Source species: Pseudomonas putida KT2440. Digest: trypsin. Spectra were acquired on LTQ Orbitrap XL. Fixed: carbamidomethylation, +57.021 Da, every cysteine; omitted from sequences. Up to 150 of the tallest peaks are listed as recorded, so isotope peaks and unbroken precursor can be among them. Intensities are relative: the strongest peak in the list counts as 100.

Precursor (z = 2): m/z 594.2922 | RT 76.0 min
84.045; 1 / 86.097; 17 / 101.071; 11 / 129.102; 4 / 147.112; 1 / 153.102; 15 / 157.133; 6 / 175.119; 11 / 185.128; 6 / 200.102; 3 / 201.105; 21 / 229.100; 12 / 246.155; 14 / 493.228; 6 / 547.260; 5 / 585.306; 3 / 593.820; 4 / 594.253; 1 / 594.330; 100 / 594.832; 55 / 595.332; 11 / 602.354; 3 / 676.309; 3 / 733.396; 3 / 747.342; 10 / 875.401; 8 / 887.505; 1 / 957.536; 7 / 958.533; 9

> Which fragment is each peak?
175.12 = y1 +R | 246.16 = y2 +A | 547.26 = y4 +WD | 676.31 = y5 +E | 747.34 = y6 +A | 875.40 = y7 +Q | 185.13 = b2 +LA | 493.23 = y8-18^2+ | 157.13 = a2 | 200.10 = internal AQ | 84.05 = immonium E-18 | 86.10 = immonium L/I | 101.07 = immonium Q

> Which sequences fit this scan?
LAQQAEWDAR
Probability correct: 99%
Could also be: none

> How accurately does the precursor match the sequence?
Against the calculated m/z of 594.2938, the error is -2.7 ppm.

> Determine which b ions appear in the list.
b2.